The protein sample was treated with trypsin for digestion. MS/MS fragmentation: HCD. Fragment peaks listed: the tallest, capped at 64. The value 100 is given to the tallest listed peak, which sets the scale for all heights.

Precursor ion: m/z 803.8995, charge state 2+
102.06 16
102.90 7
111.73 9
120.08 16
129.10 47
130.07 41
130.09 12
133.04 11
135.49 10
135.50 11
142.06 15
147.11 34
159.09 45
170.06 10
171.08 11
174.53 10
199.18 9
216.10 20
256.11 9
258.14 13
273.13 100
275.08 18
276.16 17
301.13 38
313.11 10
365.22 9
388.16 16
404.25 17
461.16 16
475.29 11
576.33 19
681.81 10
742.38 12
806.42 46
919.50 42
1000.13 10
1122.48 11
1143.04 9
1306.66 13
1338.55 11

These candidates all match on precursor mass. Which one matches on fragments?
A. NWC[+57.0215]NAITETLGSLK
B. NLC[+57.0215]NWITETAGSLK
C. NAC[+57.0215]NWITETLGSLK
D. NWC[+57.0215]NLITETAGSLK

Choice D (NWC[+57.0215]NLITETAGSLK).

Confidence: 99%
Identified fragments: 147.11 [y1]; 404.25 [y4]; 475.29 [y5]; 576.33 [y6]; 806.42 [y8]; 919.50 [y9]; 1306.66 [y12]; 301.13 [b2]; 461.16 [b3]; 129.10 [y1-H2O]; 130.09 [y1-NH3]; 273.13 [a2]; 216.10 [int AGS]; 258.14 [int GSL]; 275.08 [int C[+57.0215]N]; 388.16 [int C[+57.0215]NL]; 102.06 [imm E]; 133.04 [imm C(cam)]; 159.09 [imm W]